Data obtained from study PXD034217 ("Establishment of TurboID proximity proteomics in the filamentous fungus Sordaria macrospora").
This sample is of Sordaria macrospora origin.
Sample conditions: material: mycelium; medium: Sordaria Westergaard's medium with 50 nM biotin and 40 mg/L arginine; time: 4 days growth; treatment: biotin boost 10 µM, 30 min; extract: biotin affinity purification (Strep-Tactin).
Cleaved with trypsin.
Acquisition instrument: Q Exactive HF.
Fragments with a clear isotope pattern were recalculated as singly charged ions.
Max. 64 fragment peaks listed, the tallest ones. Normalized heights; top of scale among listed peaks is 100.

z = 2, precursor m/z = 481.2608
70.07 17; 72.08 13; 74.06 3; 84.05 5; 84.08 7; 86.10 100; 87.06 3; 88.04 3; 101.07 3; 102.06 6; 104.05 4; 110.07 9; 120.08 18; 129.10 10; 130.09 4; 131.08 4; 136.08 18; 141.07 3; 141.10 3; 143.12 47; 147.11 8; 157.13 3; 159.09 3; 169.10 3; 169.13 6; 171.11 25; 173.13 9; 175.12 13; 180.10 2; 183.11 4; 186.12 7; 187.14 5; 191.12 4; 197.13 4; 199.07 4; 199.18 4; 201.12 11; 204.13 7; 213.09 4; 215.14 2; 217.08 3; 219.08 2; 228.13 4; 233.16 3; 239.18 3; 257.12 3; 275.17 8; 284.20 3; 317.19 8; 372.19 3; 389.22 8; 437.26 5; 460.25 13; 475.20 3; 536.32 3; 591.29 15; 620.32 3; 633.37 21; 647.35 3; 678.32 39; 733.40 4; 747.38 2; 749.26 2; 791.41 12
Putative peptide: GLLSMANAGK (very high)
Chemical formula: C40H72N12O13S
Monoisotopic mass: 960.5063 Da
Backbone bonds with an ion: 8 of 9
Peak identities: 147.11 = y1, 204.13 = y2, 275.17 = y3, 389.22 = y4, 460.25 = y5, 591.29 = y6, 678.32 = y7, 791.41 = y8, 171.11 = b2, 284.20 = b3, 129.10 = y1-H2O, 130.09 = y1-NH3, 186.12 = y2-H2O, 372.19 = y4-NH3, 143.12 = a2, 173.13 = int LS-CO, 183.11 = int LS-H2O, 201.12 = int LS, 219.08 = int SM, 257.12 = int ANA, 84.08 = K-NH3 immonium, 86.10 = L/I immonium, 87.06 = N immonium, 104.05 = M immonium